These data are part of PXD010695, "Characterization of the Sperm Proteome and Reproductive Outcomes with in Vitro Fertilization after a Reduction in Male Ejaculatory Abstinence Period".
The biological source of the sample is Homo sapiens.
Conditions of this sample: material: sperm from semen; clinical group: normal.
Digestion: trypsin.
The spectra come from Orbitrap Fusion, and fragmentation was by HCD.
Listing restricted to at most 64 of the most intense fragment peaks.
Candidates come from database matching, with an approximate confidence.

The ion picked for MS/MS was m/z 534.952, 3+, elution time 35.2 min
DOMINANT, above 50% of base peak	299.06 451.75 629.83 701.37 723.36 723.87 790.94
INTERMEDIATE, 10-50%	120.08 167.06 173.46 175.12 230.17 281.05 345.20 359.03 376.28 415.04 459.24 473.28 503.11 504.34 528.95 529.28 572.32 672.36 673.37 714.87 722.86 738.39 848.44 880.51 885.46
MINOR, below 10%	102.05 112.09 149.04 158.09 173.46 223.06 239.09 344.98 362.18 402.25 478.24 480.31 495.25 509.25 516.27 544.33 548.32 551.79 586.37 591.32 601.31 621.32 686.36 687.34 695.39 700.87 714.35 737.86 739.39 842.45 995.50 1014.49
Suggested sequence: no peptide assigned
Precursor neutral mass: 1601.834 Da